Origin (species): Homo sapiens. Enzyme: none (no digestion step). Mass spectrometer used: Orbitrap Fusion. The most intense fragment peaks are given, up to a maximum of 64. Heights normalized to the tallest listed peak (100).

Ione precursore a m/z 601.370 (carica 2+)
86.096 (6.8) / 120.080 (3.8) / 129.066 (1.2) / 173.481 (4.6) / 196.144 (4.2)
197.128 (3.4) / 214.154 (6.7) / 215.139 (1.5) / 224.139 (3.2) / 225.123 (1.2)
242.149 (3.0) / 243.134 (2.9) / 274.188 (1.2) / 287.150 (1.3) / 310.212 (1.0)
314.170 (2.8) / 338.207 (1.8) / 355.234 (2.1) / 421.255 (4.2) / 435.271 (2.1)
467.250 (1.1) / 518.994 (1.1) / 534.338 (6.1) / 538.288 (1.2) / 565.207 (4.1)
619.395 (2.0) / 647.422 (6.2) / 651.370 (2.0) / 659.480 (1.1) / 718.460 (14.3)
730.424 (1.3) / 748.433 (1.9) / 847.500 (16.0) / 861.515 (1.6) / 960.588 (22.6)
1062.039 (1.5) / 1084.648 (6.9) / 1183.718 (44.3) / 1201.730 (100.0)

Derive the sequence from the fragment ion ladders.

The neutral mass calculated from the precursor m/z 601.370 and charge 2+ is 1200.725 Da.

y series, read from the C-terminus, starting from water plus a proton (19.018):
y2 274.188: +255.170 = maybe R + V; order not shown
y3 421.255: +147.067 = F
y4 534.338: +113.083 = L/I
y5 647.422: +113.084 = L/I
y6 718.460: +71.038 = A
y7 847.500: +129.040 = E
y8 960.588: +113.088 = L/I
Spacing between the final y ion and MH+: 241.14 = maybe L/I + Q; order not shown

b ions read from the N-terminal end; the starting point is a proton (1.007):
b2 242.149: +241.142 = maybe L/I + Q; order not shown
b3 355.234: +113.085 = L/I
b? 1084.648: +729.414 = residues not identified by this step
The whole peptide (MH+ - H2O) lies 99.07 above the last b ion, matching V

From b 1084.648, y 274.188 and the neutral mass: 156.10 = R

These steps get as far as <241.142>LEALLFRV, leaving the gaps open. Read L as L or I.

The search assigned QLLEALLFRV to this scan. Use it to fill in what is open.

The gap of 241.142 is QL, calculated 241.143.
Its calculated mass is 1200.723 Da, and the precursor gives 1200.725.

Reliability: 0.99
Marked peaks: 274.188 (y2), 421.255 (y3), 534.338 (y4), 647.422 (y5), 718.460 (y6), 847.500 (y7), 960.588 (y8), 242.149 (b2), 355.234 (b3), 1084.648 (b9), 224.139 (b2-H2O), 225.123 (b2-NH3), 338.207 (b3-NH3), 467.250 (b4-NH3), 538.288 (b5-NH3), 651.370 (b6-NH3), 214.154 (a2), 1201.730 (prec), 314.170 (int(LEA)), 86.096 (imm L/I), 120.080 (imm F)